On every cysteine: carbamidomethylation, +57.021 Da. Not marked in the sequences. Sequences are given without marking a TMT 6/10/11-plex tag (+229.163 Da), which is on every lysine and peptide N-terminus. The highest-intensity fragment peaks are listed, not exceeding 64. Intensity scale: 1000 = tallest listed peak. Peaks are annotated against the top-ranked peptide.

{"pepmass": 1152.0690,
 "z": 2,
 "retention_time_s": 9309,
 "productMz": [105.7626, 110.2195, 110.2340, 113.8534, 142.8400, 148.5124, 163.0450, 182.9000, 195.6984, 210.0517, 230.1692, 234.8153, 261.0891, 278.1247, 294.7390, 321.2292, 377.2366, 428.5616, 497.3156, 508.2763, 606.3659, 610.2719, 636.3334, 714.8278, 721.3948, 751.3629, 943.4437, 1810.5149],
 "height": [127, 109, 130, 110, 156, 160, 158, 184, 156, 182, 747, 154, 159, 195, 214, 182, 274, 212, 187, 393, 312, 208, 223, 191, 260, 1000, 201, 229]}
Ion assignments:
230.1692: intact tag
377.2366: b1
508.2763: b2
606.3659: y3
636.3334: b3
721.3948: y4
751.3629: b4
Proposed peptides:
1. FMQDPMEIFVDDETK (90%)
Modified residues: only the fixed ones
Elemental formula: C97[13C]8H161N19[15N]2O32S2
Calculated mass: 2302.1267 Da
Bond coverage: 6 of 14
From protein: RNA helicase (DDX39B, A0ABI7Z9L1)
Species: Felis catus
Precursor neutral mass: 2302.123 Da
Order not fixed by the main ion series: P5-D11, E13-K15

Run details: The biological material was derived from Felis catus. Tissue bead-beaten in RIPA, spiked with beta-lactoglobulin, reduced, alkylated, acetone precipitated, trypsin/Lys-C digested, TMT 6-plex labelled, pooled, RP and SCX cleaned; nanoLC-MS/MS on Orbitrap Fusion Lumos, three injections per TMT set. Experimental condition: material: kidney cortex. For digestion, trypsin was used. The instrument was Orbitrap Fusion Lumos.